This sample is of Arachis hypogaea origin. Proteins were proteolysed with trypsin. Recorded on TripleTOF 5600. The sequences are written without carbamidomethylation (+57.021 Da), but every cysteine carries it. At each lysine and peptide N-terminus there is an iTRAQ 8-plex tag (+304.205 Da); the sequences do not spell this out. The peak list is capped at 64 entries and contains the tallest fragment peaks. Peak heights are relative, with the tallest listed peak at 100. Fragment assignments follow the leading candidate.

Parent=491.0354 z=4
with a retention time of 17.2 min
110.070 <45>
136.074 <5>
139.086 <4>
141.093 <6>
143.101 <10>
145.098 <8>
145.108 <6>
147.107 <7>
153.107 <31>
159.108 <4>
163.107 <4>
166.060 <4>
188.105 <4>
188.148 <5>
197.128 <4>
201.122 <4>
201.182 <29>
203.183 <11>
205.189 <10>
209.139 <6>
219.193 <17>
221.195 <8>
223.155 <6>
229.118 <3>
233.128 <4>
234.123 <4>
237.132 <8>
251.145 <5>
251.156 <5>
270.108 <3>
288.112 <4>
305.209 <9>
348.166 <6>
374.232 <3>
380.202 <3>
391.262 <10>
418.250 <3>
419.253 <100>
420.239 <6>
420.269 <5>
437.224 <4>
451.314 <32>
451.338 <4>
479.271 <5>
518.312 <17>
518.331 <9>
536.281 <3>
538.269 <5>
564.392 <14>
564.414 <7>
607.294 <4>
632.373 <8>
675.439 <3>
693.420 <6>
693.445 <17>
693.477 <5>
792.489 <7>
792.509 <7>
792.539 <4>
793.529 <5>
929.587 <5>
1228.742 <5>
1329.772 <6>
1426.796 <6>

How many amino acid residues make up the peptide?
Number of residues: 12.

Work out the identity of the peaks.
110.07 [H immonium] | 201.12 [int VE-CO] | 229.12 [int VE] | 391.26 [a1] | 419.25 [b1] | 451.31 [y1] | 518.33 [b2] | 564.39 [y2] | 632.37 [b3] | 675.44 [y3-H2O] | 693.45 [y3] | 792.51 [y4] | 929.59 [y5] | 1228.74 [y8] | 1329.77 [y9] | 1426.80 [y10-NH3]

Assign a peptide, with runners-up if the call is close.
1. NVNTGELHVEIK (0.99)